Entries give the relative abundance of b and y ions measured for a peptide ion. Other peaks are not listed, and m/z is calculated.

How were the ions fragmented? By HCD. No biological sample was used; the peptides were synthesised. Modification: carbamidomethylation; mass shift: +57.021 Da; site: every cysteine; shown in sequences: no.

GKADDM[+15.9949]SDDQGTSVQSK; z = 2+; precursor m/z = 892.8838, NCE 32
147.113 (203) "y1"
186.124 (769) "b2"
234.145 (1000) "y2"
257.161 (234) "b3"
362.203 (881) "y3"
372.188 (633) "b4"
461.272 (388) "y4"
487.215 (636) "b5"
548.304 (678) "y5"
634.250 (140) "b6"
649.352 (170) "y6"
662.752 (72) "b13(2+)"
706.373 (637) "y7"
800.326 (84) "y15(2+)"
834.432 (537) "y8"
836.309 (240) "b8"
864.373 (76) "y16(2+)"
949.458 (576) "y9"
951.336 (389) "b9"
1064.485 (344) "y10"
1079.395 (172) "b10"
1136.416 (74) "b11"
1151.517 (667) "y11"
1237.464 (218) "b12"
1298.553 (311) "y12"
1324.496 (171) "b13"
1413.580 (193) "y13"
1423.564 (202) "b14"
1528.607 (158) "y14"
1551.623 (162) "b15"
1599.644 (202) "y15"

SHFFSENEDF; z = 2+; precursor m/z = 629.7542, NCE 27
166.086 (1000) "y1"
225.098 (264) "b2"
281.113 (662) "y2"
372.167 (467) "b3"
410.156 (23) "y3"
425.180 (29) "b7(2+)"
489.701 (76) "b8(2+)"
519.235 (343) "b4"
524.199 (33) "y4"
547.215 (42) "b9(2+)"
606.267 (220) "b5"
735.310 (390) "b6"
849.353 (483) "b7"
978.395 (599) "b8"
1093.422 (804) "b9"

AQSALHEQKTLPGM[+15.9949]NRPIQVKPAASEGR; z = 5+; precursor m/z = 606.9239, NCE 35
175.119 (40) "y1"
200.103 (210) "b2"
232.140 (111) "y2"
287.135 (42) "b3"
344.175 (405) "y7(2+)"
361.183 (9) "y3"
408.222 (52) "y8(2+)"
448.215 (86) "y4"
519.252 (163) "y5"
547.783 (15) "b10(2+)"
590.289 (191) "y6"
604.325 (19) "b11(2+)"
608.315 (27) "b6"
608.656 (177) "y17(3+)"
646.351 (12) "y18(3+)"
687.342 (1000) "y7"
706.369 (31) "b19(3+)"
722.732 (21) "y20(3+)"
808.432 (18) "y22(3+)"
815.437 (43) "y8"
854.119 (20) "y23(3+)"
912.481 (155) "y17(2+)"
914.505 (25) "y9"
969.023 (17) "y18(2+)"
995.020 (23) "b18(2+)"
1019.547 (18) "y19(2+)"
1059.050 (15) "b19(2+)"

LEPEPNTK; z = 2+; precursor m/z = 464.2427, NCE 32
147.113 (23) "y1"
243.134 (244) "b2"
248.160 (58) "y2"
343.179 (553) "y6(2+)"
362.203 (35) "y3"
459.256 (1000) "y4"
588.299 (70) "y5"
685.352 (524) "y6"
814.394 (6) "y7"

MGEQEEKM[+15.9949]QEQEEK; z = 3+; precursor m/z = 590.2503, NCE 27
147.113 (30) "y1"
189.069 (106) "b2"
276.155 (57) "y2"
318.112 (68) "b3"
395.682 (5) "y6(2+)"
405.198 (16) "y3"
446.170 (25) "b4"
469.200 (16) "y7(2+)"
490.197 (6) "b8(2+)"
533.248 (82) "y8(2+)"
533.257 (82) "y4"
554.226 (9) "b9(2+)"
575.213 (17) "b5"
597.769 (71) "y9(2+)"
618.747 (14) "b10(2+)"
662.290 (144) "y10(2+)"
662.299 (144) "y5"
682.776 (9) "b11(2+)"
704.256 (13) "b6"
726.320 (151) "y11(2+)"
747.298 (13) "b12(2+)"
790.358 (44) "y6"
790.841 (149) "y12(2+)"
819.352 (1000) "y13(2+)"
832.351 (14) "b7"
937.393 (27) "y7"
979.386 (6) "b8"
1065.488 (10) "y8"
1107.445 (3) "b9"
1194.531 (6) "y9"
1323.573 (5) "y10"

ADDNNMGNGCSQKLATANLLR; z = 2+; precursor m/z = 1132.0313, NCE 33
175.119 (424) "y1"
288.203 (143) "y2"
401.287 (158) "y3"
515.330 (346) "y4"
530.184 (171) "b5"
586.367 (303) "y5"
661.225 (128) "b6"
687.415 (609) "y6"
758.452 (1000) "y7"
801.923 (319) "y15(2+)"
867.443 (201) "y16(2+)"
871.536 (701) "y8"
924.464 (176) "y17(2+)"
981.486 (422) "y18(2+)"
999.631 (377) "y9"
1038.999 (411) "y19(2+)"
1214.722 (138) "y11"
1431.774 (329) "y13"

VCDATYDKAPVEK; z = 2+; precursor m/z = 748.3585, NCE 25
147.113 (392) "y1"
260.106 (574) "b2"
276.155 (417) "y2"
375.133 (399) "b3"
375.224 (80) "y3"
446.170 (301) "b4"
472.277 (625) "y4"
543.314 (348) "y5"
547.218 (140) "b5"
561.295 (350) "y10(2+)"
618.809 (458) "y11(2+)"
671.409 (390) "y6"
675.306 (131) "b12(2+)"
698.824 (1000) "y12(2+)"
786.436 (379) "y7"
825.308 (203) "b7"
949.499 (503) "y8"
1024.440 (506) "b9"
1050.547 (540) "y9"
1121.584 (296) "y10"
1220.562 (256) "b11"
1236.611 (861) "y11"
1349.604 (331) "b12"

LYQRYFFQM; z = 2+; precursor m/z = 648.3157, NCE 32
150.058 (302) "y1"
277.155 (116) "b2"
278.117 (186) "y2"
362.692 (21) "b5(2+)"
405.213 (30) "b3"
425.185 (55) "y3"
436.227 (44) "b6(2+)"
561.314 (268) "b4"
724.378 (251) "b5"
871.446 (1000) "b6"
891.418 (142) "y6"
1018.515 (946) "b7"
1019.477 (904) "y7"
1146.573 (292) "b8"
1182.540 (161) "y8"